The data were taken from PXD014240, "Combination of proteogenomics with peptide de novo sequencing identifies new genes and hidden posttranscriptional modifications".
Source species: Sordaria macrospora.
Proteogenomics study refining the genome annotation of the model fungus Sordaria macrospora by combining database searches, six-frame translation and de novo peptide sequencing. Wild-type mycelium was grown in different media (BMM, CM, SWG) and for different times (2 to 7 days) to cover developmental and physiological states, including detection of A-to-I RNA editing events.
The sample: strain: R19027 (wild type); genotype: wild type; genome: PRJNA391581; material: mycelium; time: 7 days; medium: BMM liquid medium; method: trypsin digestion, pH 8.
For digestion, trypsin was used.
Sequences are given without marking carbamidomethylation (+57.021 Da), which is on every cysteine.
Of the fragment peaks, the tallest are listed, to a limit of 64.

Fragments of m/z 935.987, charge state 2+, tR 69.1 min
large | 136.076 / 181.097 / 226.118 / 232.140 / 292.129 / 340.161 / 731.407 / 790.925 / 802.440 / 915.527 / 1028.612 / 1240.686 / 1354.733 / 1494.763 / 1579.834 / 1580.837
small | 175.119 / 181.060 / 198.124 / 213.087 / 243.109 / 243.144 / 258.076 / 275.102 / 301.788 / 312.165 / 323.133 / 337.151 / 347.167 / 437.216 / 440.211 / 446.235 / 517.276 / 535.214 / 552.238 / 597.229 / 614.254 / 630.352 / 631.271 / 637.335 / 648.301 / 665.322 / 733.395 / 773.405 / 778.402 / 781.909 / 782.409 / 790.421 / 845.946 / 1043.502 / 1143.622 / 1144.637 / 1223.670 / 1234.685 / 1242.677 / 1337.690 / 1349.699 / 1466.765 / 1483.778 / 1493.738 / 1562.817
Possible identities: {"YQPQNPDIIATLAVDGR": 0.99}
Theoretical neutral mass: 1869.9585 Da
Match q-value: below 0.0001
From protein: Histone-binding protein RBBP4-like N-terminal domain-containing protein (SMACR_06531, A0A8S8ZW92)
Residues: 148-164
Measured neutral mass: 1869.959 Da
Peaks accounted for: 1240.69 y12, 340.16 int(PQN), 226.12 int(QP), 1354.73 y13, 136.08 imm. Y, 915.53 y9, 802.44 y8, 232.14 y2, 1579.83 y15, 292.13 b2, 1028.61 y10, 731.41 y7, 517.28 y5, 275.10 b2-NH3, 198.12 int(QP-CO), 665.32 int(PQNPDI), 552.24 int(PQNPD), 790.42 y15++, 347.17 y3, 630.35 y6, 1143.62 y11, 446.24 y4, 243.11 int(QN), 1337.69 b12-NH3, 1223.67 y12-NH3, 440.21 int(NPDI), 614.25 b5-NH3, 1562.82 y15-NH3, 845.95 y16-NH3++, 781.91 y15-NH3++, 175.12 y1, 733.40 y14-NH3++, 437.22 int(PQNP), 213.09 int(PD)